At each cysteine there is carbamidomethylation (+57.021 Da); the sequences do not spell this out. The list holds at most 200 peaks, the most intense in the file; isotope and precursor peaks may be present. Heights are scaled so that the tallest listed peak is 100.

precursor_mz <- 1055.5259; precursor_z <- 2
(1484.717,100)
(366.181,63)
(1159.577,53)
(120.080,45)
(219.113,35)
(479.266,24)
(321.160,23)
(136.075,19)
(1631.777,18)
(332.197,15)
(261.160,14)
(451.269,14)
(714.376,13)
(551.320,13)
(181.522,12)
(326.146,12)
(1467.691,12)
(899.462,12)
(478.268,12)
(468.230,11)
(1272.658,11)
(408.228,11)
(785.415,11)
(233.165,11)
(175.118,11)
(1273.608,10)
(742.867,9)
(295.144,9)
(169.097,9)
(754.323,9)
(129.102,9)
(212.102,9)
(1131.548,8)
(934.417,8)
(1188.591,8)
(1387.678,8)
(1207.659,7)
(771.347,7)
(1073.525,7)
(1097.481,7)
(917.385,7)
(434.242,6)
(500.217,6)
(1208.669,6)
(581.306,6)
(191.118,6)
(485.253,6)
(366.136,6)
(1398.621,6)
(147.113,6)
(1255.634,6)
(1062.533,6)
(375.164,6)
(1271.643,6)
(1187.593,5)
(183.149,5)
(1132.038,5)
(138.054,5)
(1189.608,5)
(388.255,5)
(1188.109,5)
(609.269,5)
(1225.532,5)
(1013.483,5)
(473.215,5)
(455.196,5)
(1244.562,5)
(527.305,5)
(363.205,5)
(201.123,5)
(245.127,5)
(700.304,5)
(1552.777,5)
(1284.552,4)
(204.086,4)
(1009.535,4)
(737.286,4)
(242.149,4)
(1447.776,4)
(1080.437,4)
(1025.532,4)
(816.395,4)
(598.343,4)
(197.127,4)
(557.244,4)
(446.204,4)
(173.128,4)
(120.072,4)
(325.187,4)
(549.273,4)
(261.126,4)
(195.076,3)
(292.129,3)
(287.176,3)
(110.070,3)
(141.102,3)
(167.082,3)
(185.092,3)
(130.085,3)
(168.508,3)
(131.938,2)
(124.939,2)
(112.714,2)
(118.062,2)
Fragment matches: 1484.717 y12+ | 366.181 b3+ | 1159.577 y9+ | 120.080 Imm-F | 219.113 b2+ | 479.266 b4+ | 136.075 Imm-Y | 1631.777 y13+ | 332.197 int. AFL | 261.160 int. FL | 451.269 a4+ | 714.376 y5+ | 551.320 y4+ | 326.146 int. PNN | 1467.691 y12-NH3+ | 899.462 y7+ | 408.228 int. FLF | 785.415 y6+ | 233.165 int. FL-CO | 1273.608 y10+ | 742.867 y12++ | 129.102 y1-H2O+ | 212.102 int. PN | 1387.678 y11+ | 191.118 a2+ | 147.113 y1+ | 1062.533 y8+ | 375.164 int. NPY | 388.255 y3+ | 609.269 int. PYNAY | 473.215 int. FPNN | 455.196 int. YYQ | 245.127 int. FP | 700.304 int. PNNPYN | 242.149 int. QL | 816.395 y13++ | 446.204 int. PYNA | 292.129 int. YQ | 130.085 y1-NH3+
Top hit: FAFLFPNNPYNAYYQLK
ID confidence: very strong
PTMs: none
Calculated monoisotopic mass: 2109.0360 Da
Bonds covered: 14 of 16
From protein: Surp module domain-containing protein (TGME49_246500, A0A125YJ10)
Taxon: Toxoplasma gondii
Measured neutral mass: 2109.037 Da

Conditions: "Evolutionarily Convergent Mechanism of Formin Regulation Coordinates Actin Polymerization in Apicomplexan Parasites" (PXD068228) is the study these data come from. Organism(s): Toxoplasma gondii ME49. Experimental condition: strain: ME49; extract: in-gel tryptic digest. The protease used was trypsin. Note that the instrument was Orbitrap Eclipse.